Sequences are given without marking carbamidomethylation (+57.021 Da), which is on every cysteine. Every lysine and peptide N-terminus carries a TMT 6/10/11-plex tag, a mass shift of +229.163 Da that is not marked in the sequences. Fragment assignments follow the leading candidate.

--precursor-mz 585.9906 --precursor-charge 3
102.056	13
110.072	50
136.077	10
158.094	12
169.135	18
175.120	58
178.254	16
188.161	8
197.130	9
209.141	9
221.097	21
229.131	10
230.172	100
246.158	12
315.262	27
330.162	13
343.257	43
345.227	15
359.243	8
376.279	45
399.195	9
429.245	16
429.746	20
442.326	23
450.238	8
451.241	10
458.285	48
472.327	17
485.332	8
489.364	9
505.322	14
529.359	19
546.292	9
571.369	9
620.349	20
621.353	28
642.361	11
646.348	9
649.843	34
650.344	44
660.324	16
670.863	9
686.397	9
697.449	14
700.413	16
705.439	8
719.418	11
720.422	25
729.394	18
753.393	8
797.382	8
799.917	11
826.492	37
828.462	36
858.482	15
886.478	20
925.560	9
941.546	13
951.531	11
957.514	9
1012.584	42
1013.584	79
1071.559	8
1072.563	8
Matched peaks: 230.17 is intact tag, 175.12 is y1, 458.29 is b2, 650.34 is y11^2 13C, 343.26 is b1, 649.84 is y11^2, 315.26 is a1, 102.06 is imm E, 158.09 is y1-NH3, 546.29 is y4
Top hit: LDPVVGREDEIER
Probability correct: 0.90
PTMs: only the fixed ones | Formula: C72[13C]4H127N20[15N]O26 | Theoretical neutral mass: 1754.9366 Da | Error: +7.6 ppm | Intensity explained: 30% | Source protein: ATPase AAA-2 domain protein (Dhaf_0389, B8G1T3) | Protein positions: 187-199 | Neutral mass: 1754.950 Da | Order not shown by the fragments: P3-D9, E10-E12

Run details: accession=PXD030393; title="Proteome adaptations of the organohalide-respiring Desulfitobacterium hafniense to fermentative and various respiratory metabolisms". Species: Desulfitobacterium hafniense DCB-2. Conditions of this sample: strain: DCB-2; material: cells; extract: OFF-Gel peptide fraction; fraction: 01. Proteolysis was carried out with trypsin. The peptide ions were fragmented by HCD; the mass spectrometer was Orbitrap Fusion Lumos.